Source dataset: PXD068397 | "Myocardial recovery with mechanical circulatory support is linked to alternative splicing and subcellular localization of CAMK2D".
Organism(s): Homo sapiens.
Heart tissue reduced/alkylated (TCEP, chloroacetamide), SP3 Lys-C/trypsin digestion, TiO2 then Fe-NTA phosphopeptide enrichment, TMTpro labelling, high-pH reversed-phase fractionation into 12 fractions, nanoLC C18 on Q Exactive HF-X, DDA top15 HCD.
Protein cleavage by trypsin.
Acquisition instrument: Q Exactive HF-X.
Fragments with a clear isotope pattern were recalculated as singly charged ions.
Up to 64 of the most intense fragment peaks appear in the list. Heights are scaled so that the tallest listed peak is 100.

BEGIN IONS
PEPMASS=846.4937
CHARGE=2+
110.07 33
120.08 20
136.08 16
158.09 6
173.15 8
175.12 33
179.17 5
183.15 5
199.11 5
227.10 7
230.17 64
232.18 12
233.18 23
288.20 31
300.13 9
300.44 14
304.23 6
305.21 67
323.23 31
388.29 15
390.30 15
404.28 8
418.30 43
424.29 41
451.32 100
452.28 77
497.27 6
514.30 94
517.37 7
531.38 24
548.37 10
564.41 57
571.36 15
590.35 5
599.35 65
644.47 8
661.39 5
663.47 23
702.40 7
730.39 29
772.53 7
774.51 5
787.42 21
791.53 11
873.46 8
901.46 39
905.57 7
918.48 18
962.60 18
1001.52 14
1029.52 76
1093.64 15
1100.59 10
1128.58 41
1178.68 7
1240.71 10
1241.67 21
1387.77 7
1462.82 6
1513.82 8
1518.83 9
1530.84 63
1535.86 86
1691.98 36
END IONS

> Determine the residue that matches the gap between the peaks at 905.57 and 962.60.
The match is glycine (G): gap 57.03, residue mass 57.02.

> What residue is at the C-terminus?
Residue: lysine (K).

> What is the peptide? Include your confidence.
[+304.2071]-FFMGNQVLK[+304.2071] [high]

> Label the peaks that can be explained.
imm F = 120.08, internal GNQ = 300.13, intact tag = 305.21, a1 = 424.29, y1 = 451.32, b1 = 452.28, y2 = 564.41, a2 = 571.36, b2 = 599.35, y3 = 663.47, a3 = 702.40, b3 = 730.39, y4-NH3 = 774.51, b4 = 787.42, y4 = 791.53, a5 = 873.46, b5 = 901.46, y5 = 905.57, y6 = 962.60, a6 = 1001.52, b6 = 1029.52, y7 = 1093.64, a7 = 1100.59, b7 = 1128.58, y8 = 1240.71, b8 = 1241.67, p = 1691.98

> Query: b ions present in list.
b1, b2, b3, b4, b5, b6, b7 and b8.

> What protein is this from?
X-ray repair cross-complementing protein 5 (XRCC5, P13010), residues 355 to 363.

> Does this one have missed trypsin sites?
Zero.